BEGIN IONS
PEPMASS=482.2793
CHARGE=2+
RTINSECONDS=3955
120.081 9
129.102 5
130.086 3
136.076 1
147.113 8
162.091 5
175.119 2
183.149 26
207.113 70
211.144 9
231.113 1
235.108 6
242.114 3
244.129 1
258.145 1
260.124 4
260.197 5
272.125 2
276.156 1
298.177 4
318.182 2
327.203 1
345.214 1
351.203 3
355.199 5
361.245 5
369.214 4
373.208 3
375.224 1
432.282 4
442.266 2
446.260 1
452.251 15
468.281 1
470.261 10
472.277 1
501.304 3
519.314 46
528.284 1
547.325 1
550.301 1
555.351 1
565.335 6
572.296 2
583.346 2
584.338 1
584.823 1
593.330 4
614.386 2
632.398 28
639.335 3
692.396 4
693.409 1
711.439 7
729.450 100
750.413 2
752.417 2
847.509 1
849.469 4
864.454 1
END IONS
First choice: SFPISATIK, very high, 99%
Modifications: none | Precursor error: +0.4 ppm | Share of listed intensity explained: 81% | Bond coverage: 7 of 8 | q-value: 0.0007 | Source protein: Tektin (g.23911, A0A1B6GN08) | Location: 495-503 | Observed mass: 962.544 Da | Stretches of unproven order: S1-F2
Peaks accounted for:
ion	m/z
y7+	729.450
a2+	207.113
y5+	519.314
y6+	632.398
internal PI-CO	183.149
internal PISAT	470.261
Imm-F	120.081
internal PI	211.144
y1+	147.113
y7-H2O+	711.439
b2+	235.108
y3+	361.245
y1-H2O+	129.102
y2+	260.197
internal PIS	298.177
internal PISA	369.214
y4+	432.282
internal SAT	260.124
y1-NH3+	130.086
y5-H2O+	501.304
internal ISAT	373.208
internal SAT-H2O	242.114
y6-H2O+	614.386
internal PISATI	583.346

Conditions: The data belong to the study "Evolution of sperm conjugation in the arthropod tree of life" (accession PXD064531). Sample conditions: organism: Cuerna striata; material: spermatostyles (pooled from several males); extract: SDS-PAGE gel slice, in-gel tryptic digest; fraction: gel slice 2. The enzyme used for digestion was trypsin. Acquisition was done on Orbitrap Fusion Lumos.